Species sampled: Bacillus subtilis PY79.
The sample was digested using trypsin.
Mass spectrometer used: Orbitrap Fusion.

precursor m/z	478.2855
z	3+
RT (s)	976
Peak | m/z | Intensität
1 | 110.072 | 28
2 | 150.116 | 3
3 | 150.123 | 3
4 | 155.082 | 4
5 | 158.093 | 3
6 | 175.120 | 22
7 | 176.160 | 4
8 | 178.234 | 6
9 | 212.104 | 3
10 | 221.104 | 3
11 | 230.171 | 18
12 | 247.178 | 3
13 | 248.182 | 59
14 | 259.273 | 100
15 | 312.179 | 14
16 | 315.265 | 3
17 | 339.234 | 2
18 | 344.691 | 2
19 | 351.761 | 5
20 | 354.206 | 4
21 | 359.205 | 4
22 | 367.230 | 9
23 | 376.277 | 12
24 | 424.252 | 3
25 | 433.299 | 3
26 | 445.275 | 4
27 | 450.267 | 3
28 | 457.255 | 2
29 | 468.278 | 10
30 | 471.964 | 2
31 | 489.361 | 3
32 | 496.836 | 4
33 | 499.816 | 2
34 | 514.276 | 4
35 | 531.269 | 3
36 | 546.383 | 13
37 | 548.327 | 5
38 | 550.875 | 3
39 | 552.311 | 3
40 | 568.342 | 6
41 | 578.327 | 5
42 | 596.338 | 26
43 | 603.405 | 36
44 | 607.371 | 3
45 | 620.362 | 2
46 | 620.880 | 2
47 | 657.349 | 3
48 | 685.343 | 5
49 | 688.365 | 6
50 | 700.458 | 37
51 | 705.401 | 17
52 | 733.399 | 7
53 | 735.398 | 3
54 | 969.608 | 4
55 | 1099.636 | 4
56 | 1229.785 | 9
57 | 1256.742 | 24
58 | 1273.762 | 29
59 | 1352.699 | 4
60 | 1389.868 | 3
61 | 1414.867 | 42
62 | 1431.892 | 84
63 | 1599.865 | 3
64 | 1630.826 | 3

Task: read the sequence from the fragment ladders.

Neutral mass 1431.835 Da (precursor m/z 478.2855, 3+).

y ladder, read from the C-terminal end, beginning with water plus a proton (19.018):
y1 376.277: +357.259 = K(+229.16)
y2 489.361: +113.084 = L/I
y3 546.383: +57.022 = G
y4 603.405: +57.022 = G
y5 700.458: +97.053 = P
Between the last y ion and the whole peptide (MH+): 732.38 = a gap, left open

Stepping through the b ions from the N-terminus, beginning from a proton (1.007):
b1 367.230: +366.223 = H with the terminal +229.16
b2 468.278: +101.048 = T
b3 596.338: +128.060 = Q
b4 733.399: +137.061 = H

Answer: the peptide is [+229.1629]-HTQHPGGLK[+229.1629], with calculated mass 1431.835 Da. The masses do not tell L from I, so that choice is not read from the ladders.

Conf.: 0.99
Ions assigned: 700.458 -> y(5) | 603.405 -> y(4) | 110.072 -> H immonium | 596.338 -> b(3) | 230.171 -> cleaved tag | 705.401 -> a(4) | 546.383 -> y(3) | 376.277 -> y(1) | 468.278 -> b(2) | 367.230 -> b(1) | 733.399 -> b(4) | 568.342 -> a(3) | 578.327 -> b(3)-H2O | 450.267 -> b(2)-H2O | 212.104 -> PGG internal | 489.361 -> y(2) | 339.234 -> a(1)